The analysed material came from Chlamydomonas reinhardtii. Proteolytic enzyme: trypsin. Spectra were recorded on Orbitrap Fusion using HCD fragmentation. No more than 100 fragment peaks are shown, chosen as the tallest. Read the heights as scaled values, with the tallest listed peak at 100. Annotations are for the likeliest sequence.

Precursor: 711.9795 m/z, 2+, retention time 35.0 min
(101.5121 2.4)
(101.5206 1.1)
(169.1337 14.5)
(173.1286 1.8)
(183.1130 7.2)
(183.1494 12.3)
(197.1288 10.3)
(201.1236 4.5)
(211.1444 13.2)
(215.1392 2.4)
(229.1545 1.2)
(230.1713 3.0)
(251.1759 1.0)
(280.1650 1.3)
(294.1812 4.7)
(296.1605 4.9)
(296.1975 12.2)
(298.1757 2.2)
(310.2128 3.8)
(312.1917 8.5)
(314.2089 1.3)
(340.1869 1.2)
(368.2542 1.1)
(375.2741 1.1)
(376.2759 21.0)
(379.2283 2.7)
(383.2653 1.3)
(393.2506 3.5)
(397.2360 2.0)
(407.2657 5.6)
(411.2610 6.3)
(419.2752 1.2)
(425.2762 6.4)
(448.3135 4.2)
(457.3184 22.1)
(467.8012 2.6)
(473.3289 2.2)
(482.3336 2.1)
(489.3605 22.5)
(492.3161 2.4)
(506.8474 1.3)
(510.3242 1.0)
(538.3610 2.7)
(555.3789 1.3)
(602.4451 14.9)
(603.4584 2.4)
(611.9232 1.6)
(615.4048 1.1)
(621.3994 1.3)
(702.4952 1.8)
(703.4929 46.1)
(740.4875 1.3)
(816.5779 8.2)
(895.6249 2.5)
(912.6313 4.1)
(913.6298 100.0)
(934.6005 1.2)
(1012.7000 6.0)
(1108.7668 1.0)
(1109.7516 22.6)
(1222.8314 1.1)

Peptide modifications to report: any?
Yes. To be listed: a TMT 6/10/11-plex tag on K11.

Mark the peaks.
913.6298 -> y6; 703.4929 -> y4; 1109.7516 -> y8; 489.3605 -> y2; 457.3184 -> y6++; 376.2759 -> y1; 602.4451 -> y3; 169.1337 -> PV-CO internal; 211.1444 -> LP internal; 183.1494 -> LP-CO internal; 296.1975 -> b3-H2O; 197.1288 -> PV internal; 312.1917 -> TLP internal; 816.5779 -> y5; 183.1130 -> b2-H2O; 425.2762 -> PITL internal; 411.2610 -> b4; 1012.7000 -> y7; 407.2657 -> LPVP internal; 294.1812 -> PVP internal; 201.1236 -> b2; 448.3135 -> y6-H2O++; 310.2128 -> LPV internal; 393.2506 -> b4-H2O; 230.1713 -> intact tag; 538.3610 -> PITLI internal; 895.6249 -> y6-H2O; 492.3161 -> b5-H2O; 215.1392 -> TL internal; 482.3336 -> a5; 173.1286 -> a2; 611.9232 -> y9++; 555.3789 -> y8++; 314.2089 -> b3; 383.2653 -> a4; 621.3994 -> PVPITL internal; 506.8474 -> y7++; 934.6005 -> b9; 1222.8314 -> y9; 510.3242 -> b5

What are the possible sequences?
VTLPVPITLIK[TMT6plex]
Est. probability: 0.99

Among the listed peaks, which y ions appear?
y1, y2, y3, y4, y5, y6, y7, y8 and y9.